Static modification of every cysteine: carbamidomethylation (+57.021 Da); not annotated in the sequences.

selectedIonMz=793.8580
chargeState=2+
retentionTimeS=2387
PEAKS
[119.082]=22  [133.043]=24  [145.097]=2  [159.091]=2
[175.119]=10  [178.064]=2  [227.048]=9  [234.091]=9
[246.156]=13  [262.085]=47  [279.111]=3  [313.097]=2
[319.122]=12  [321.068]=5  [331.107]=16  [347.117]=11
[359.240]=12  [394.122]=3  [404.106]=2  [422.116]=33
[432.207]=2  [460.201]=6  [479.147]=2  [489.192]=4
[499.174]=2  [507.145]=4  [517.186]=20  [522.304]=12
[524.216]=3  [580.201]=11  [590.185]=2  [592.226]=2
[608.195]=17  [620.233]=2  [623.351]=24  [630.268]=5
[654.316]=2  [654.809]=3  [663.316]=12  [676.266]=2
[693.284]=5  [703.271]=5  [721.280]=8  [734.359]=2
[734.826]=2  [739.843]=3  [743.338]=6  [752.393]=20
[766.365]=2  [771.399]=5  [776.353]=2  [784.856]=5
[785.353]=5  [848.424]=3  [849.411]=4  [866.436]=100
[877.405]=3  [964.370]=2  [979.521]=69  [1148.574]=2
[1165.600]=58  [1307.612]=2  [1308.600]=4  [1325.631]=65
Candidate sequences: {"TCCWINETYLAR": "confident"}
Precursor error: -0.2 ppm
Matched intensity: 85%
Backbone bonds with an ion: 11 of 11
Identified fragments: 133.043: imm. C(cam), 159.091: imm. W, 175.119: y1, 234.091: a2, 246.156: y2, 262.085: b2, 319.122: internal-CW-28, 321.068: internal-CC, 347.117: internal-CW, 359.240: y3, 394.122: a3, 404.106: b3-18, 422.116: b3, 460.201: internal-CWI, 507.145: internal-CCW, 522.304: y4, 580.201: a4, 590.185: b4-18, 608.195: b4, 620.233: internal-CCWI, 623.351: y5, 654.316: y10-18^2, 654.809: y10-17^2, 663.316: y10^2, 693.284: a5, 703.271: b5-18, 721.280: b5, 734.826: y11-17^2, 743.338: y11^2, 752.393: y6, 784.856: parent-18^2, 785.353: parent-18^2 iso1, 848.424: y7-18, 849.411: y7-17, 866.436: y7, 964.370: b7, 979.521: y8, 1148.574: y9-17, 1165.600: y9, 1307.612: y10-18, 1308.600: y10-17, 1325.631: y10

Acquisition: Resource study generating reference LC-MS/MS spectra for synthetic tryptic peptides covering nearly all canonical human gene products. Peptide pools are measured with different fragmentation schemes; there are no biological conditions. Experimental condition: run type: standard. Fragmentation technique: HCD. These are synthetic peptides, not a digest.